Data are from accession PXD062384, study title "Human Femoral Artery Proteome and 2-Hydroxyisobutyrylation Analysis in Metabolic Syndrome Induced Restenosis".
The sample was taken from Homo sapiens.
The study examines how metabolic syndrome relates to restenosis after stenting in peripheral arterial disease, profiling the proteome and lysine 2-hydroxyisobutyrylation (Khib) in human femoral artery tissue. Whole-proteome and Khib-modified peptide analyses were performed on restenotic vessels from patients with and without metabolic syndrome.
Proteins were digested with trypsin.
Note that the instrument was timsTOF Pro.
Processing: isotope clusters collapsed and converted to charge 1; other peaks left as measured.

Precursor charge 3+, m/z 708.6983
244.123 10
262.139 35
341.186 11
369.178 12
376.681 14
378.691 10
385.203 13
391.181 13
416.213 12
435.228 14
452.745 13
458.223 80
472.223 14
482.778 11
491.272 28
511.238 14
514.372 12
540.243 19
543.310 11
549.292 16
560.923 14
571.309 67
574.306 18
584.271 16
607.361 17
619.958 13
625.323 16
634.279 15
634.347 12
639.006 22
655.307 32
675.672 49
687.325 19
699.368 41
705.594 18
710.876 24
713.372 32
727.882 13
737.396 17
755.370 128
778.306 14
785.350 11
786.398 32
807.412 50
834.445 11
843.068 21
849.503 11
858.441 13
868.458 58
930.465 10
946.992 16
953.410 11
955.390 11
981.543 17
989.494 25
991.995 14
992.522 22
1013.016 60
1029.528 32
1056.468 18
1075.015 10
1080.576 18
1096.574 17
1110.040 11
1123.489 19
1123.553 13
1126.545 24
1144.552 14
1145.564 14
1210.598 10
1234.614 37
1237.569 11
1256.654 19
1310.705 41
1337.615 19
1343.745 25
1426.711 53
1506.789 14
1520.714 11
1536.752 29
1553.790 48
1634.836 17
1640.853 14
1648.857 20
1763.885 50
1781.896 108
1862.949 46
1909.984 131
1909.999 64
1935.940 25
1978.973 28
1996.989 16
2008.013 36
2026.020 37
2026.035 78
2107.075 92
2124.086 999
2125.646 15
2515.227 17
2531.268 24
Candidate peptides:
1) VDKDLQSLEDILHQVEN[Deamidated]K, probability 0.98
Modified residues: deamidation on N17
Calculated mass: 2123.0746 Da
Intensity explained: 61%
From protein: Fibrinogen gamma chain (FGG, P02679)
Taxon: Homo sapiens
Precursor neutral mass: 2123.073 Da
Order not shown by the fragments: L8-E9
Peak identities: 262.139: y2; 391.181: y3; 755.370: y6; 868.458: y7; 981.543: y8; 491.272: y8++; 1096.574: y9; 713.372: y12++; 1553.790: y13; 1781.896: y15; 1909.984: y16; 1013.016: y17++; 458.223: b4; 571.309: b5; 699.368: b6; 786.398: b7; 1256.654: b11; 1506.789: b13; 1634.836: b14; 1862.949: b16; 989.494: b17++; 369.178: y6-H2O++; 1536.752: y13-NH3; 1648.857: y14-H2O; 1763.885: y15-H2O; 946.992: y16-NH3++; 2008.013: y17-NH3; 341.186: b6-H2O++; 1126.545: b10-NH3; 858.441: b15-H2O++; 2124.086: precursor